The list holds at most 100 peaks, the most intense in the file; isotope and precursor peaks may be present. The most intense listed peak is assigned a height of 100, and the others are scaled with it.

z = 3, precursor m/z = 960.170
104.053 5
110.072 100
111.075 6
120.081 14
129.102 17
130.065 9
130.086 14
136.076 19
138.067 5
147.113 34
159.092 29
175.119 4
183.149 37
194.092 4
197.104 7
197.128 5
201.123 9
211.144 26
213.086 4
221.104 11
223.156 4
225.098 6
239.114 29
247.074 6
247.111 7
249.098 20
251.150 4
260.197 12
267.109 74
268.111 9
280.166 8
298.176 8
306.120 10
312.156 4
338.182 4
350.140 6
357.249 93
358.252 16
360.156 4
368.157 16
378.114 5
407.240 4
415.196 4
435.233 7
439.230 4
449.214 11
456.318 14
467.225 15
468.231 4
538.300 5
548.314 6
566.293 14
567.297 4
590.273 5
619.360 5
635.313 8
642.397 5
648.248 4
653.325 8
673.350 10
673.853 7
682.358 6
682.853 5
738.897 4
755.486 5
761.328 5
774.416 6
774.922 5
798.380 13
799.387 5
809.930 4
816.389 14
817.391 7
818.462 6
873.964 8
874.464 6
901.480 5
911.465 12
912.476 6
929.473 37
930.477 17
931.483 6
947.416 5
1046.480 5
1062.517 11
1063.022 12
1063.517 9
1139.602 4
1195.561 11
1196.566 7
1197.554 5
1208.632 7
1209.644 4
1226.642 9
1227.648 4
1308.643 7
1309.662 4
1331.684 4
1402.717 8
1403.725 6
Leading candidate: HETVVSYLPLSHIAAQMMDIWVPIK
Est. probability: 99%
Could also be: n/a
PTMs: none; Molecular formula: C133H208N32O35S2; Share of listed intensity explained: 86%; Cleavages seen: 20 of 24; Protein: Long-chain-fatty-acid--CoA ligase ACSBG2 (ACSBG2, Q5FVE4); Residues: 264-288; Taxon: Homo sapiens; Stretches of unproven order: H1-E2, P9-L10, M17-D19
Peak annotations: 147.11 y1, 260.20 y2, 357.25 y3, 456.32 y4, 642.40 y5, 755.49 y6, 1331.68 y11, 1402.72 y12, 267.11 b2, 368.16 b3, 467.23 b4, 566.29 b5, 653.33 b6, 816.39 b7, 929.47 b8, 1139.60 b10, 1226.64 b11, 682.36 b12++, 738.90 b13++, 774.42 b14++, 809.93 b15++, 873.96 b16++, 1062.52 b19++, 129.10 y1-H2O, 130.09 y1-NH3, 249.10 b2-H2O, 449.21 b4-H2O, 635.31 b6-H2O, 798.38 b7-H2O, 911.47 b8-H2O, 1208.63 b11-H2O, 673.35 b12-H2O++, 239.11 a2, 439.23 a4, 538.30 a5, 901.48 a8, 183.15 internal LP-CO, 197.10 internal SH-CO, 197.13 internal VP, 201.12 internal TV, 211.14 internal LP, 223.16 internal HI-CO, 225.10 internal SH, 247.07 internal MD, 251.15 internal HI, 280.17 internal PLS-H2O, 298.18 internal PLS, 338.18 internal LSH, 378.11 internal MMD, 415.20 internal DIW, 435.23 internal PLSH, 619.36 internal PLSHIA, 104.05 imm M, 110.07 imm H, 136.08 imm Y, 159.09 imm W, 111.08 imm H 13C, 268.11 b2 13C, 358.25 y3 13C, 468.23 b4 13C, 567.30 b5 13C, 673.85 b12-H2O++ 13C, 774.92 b14++ 13C, 799.39 b7-H2O 13C, 817.39 b7 13C, 874.46 b16++ 13C, 912.48 b8-H2O 13C, 930.48 b8 13C, 931.48 b8 13C2, 1063.02 b19++ 13C, 1063.52 b19++ 13C2, 1209.64 b11-H2O 13C, 1227.65 b11 13C, 1403.73 y12 13C

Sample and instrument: The sample was prepared from Homo sapiens. Proteolysis was carried out with trypsin. How were the ions fragmented? By HCD.